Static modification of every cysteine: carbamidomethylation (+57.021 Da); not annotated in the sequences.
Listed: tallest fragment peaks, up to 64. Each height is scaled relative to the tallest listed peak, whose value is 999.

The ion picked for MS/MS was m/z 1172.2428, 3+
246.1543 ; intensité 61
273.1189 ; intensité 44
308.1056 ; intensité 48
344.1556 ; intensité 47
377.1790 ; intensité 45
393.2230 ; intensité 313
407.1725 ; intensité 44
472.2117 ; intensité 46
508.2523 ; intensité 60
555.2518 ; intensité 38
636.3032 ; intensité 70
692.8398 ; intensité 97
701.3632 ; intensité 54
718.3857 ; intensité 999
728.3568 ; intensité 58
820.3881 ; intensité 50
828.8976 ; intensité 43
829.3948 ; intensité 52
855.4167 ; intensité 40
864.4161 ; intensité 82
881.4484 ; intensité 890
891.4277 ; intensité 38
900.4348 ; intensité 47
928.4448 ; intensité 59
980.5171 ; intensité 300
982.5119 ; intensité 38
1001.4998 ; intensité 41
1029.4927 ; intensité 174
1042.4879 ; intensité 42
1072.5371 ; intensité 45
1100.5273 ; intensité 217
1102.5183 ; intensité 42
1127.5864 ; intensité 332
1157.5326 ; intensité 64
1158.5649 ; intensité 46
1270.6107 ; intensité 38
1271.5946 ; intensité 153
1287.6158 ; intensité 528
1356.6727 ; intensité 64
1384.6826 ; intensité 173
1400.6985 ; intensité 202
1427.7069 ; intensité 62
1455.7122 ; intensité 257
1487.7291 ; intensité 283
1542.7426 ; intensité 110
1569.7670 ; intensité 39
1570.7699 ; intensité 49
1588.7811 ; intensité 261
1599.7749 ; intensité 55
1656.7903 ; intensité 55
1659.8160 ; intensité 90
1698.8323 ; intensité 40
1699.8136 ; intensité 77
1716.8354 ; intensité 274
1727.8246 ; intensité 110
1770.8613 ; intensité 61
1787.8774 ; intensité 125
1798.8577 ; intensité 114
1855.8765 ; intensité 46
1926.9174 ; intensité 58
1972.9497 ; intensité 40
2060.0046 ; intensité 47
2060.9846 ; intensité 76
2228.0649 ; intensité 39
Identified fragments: {"y2 +AR": 246.1543, "y3 +F": 393.2230, "y4 +D": 508.2523, "y6 +PL": 718.3857, "y7 +Y": 881.4484, "y8 +V": 980.5171, "y9 +F": 1127.5864, "y10 +C": 1287.6158, "y11 +L": 1400.6985, "y12 +S": 1487.7291, "y13 +T": 1588.7811, "y14 +A": 1659.8160, "y15 +G": 1716.8354, "y16 +A": 1787.8774, "y19 +GGA": 1972.9497, "y29(2+)": 1569.7670, "b3 +TQF": 377.1790, "b7": 1029.4927, "b8 +A": 1100.5273, "b10 +GN": 1271.5946, "b10(2+)": 636.3032, "b11 +L": 1384.6826, "b11(2+)": 692.8398, "b12 +A": 1455.7122, "b12(2+)": 728.3568, "b13 +S": 1542.7426, "b14 +G": 1599.7749, "b15 +G": 1656.7903, "b15(2+)": 828.8976, "b16 +A": 1727.8246, "b16(2+)": 864.4161, "b17 +A": 1798.8577, "b18 +G": 1855.8765, "b18(2+)": 928.4448, "b19 +A": 1926.9174, "b22 +TSL": 2228.0649, "y13-H2O": 1570.7699, "y15-H2O": 1698.8323, "y15-NH3": 1699.8136, "y16-NH3": 1770.8613, "b15-NH3(2+)": 820.3881, "b16-H2O(2+)": 855.4167, "b17-NH3(2+)": 891.4277, "a7": 1001.4998, "a8": 1072.5371, "a11": 1356.6727, "int(ASGG)": 273.1189, "int(CF)": 308.1056, "int(CFV)": 407.1725, "b15(2+)+i": 829.3948}
Possible sequences:
1) TQFWRYFAGNLASGGAAGATSLCFVYPLDFAR (99%)
Modifications: only the fixed ones | Elemental formula: C163H232N42O44S | Monoisotopic mass: 3513.6928 Da | Precursor mass error: +3.9 ppm | Share of listed intensity explained: 92% | Bond coverage: 23 of 31 | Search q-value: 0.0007 | Taxon: Mus musculus | Measured neutral mass: 3513.707 Da | Order taken from the database: T1-F3, W4-F7, G9-N10, P27-L28, A31-R32

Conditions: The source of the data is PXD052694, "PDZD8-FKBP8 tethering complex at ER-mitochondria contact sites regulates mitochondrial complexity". Sampled organism(s): Mus musculus. The sample: strain: Neuro2a; material: cells; genotype: Pdzd8-V5-TurboID knock-in; treatment: biotin; dose: 50 µM; time: 30 min; medium: DMEM complete; extract: streptavidin-enriched biotinylated peptides. The proteins were cleaved with trypsin. Instrument for these spectra: Q Exactive.